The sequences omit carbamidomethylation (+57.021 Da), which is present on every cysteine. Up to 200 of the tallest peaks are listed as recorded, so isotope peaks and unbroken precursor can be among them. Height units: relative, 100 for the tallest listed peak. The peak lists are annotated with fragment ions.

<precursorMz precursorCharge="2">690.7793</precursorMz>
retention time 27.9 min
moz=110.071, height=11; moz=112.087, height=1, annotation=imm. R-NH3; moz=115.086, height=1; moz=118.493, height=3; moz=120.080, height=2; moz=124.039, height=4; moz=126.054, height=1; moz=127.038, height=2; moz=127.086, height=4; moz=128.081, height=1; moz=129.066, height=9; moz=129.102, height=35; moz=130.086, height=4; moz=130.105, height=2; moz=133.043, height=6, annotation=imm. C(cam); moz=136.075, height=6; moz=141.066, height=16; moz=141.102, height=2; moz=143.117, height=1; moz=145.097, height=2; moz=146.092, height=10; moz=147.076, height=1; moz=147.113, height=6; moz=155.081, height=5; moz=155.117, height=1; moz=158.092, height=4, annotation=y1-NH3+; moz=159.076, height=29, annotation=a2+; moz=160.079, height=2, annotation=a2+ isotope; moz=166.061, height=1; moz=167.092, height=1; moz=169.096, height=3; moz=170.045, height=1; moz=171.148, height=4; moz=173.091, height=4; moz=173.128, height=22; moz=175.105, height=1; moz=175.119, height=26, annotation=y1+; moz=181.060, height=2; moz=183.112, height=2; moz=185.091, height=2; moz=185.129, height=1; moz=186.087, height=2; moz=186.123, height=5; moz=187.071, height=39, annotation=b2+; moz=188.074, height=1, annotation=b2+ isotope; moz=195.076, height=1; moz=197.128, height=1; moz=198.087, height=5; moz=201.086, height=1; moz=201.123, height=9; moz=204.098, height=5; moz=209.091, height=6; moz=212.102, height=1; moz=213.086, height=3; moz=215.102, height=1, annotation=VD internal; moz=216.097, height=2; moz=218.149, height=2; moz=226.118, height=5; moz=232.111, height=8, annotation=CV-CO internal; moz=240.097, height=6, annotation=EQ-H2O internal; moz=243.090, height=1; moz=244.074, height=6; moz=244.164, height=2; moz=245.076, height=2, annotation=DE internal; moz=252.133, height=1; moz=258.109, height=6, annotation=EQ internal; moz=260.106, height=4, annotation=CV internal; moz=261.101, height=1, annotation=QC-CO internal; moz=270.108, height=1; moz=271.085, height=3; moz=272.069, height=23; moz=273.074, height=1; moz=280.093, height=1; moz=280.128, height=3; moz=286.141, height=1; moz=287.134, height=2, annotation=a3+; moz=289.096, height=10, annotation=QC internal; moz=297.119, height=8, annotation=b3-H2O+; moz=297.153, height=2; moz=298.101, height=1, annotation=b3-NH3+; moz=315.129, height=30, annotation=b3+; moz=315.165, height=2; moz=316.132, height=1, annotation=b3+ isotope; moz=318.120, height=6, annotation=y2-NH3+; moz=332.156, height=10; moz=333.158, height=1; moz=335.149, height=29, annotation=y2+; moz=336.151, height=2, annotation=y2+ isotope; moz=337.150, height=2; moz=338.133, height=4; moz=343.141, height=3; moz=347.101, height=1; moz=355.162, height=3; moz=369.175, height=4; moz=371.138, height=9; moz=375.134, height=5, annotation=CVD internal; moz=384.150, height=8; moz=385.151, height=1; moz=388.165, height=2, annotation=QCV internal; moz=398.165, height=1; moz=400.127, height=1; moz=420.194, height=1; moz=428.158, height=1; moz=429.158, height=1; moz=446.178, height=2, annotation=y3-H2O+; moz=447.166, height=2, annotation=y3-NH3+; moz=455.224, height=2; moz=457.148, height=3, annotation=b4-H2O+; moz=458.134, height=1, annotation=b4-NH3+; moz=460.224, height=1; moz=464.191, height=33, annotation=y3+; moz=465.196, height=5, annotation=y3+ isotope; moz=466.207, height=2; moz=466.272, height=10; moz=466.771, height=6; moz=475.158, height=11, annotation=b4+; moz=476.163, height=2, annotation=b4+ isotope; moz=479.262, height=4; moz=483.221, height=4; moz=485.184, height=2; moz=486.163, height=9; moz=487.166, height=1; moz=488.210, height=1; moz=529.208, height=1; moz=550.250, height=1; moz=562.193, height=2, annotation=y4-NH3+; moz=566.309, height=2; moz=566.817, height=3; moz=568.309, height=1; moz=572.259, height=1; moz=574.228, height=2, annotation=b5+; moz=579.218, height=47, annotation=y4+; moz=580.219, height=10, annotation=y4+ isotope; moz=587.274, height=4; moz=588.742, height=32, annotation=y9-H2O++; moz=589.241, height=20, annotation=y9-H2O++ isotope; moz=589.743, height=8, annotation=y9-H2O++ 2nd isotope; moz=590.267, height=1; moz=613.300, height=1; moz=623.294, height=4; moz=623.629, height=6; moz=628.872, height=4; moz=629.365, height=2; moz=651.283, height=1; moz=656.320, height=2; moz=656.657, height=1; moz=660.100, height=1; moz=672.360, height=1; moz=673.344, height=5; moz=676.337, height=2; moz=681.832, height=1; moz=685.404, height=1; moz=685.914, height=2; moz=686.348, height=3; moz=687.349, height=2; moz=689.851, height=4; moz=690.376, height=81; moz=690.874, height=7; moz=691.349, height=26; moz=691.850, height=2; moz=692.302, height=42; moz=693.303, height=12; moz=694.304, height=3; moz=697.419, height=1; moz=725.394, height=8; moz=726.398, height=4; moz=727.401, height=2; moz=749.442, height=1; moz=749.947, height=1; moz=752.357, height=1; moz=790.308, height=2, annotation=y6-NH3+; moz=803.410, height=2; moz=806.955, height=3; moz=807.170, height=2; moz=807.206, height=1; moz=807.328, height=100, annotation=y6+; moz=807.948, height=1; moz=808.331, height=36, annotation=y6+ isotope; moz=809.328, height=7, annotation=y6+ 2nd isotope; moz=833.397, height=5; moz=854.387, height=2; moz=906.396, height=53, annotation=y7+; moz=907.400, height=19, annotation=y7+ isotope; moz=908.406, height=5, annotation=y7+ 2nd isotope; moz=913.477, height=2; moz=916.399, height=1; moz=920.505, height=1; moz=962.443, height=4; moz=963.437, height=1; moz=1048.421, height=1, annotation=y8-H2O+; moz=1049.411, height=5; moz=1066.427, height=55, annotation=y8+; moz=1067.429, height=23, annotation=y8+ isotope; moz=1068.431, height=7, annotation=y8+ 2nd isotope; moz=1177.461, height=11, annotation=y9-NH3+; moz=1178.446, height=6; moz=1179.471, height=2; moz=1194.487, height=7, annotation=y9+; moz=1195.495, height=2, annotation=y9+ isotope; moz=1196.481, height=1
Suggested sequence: GEQCVDIDECR
Conf.: 99%
Calculated mass: 1379.5446 Da
Precursor error: -0.4 ppm
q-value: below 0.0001
Protein match: Isoform 5 of EGF-containing fibulin-like extracellular matrix protein 1 (EFEMP1, Q12805-5)
Taxon: Homo sapiens

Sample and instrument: The sample comes from Homo sapiens. Recorded for this sample: strain: LN308 glioblastoma cell line; material: conditioned medium (secretome); medium: serum-free DMEM; extract: ethanol-precipitated proteins, tryptic digest. Digestion protease: trypsin. Which instrument and fragmentation? Q Exactive and HCD.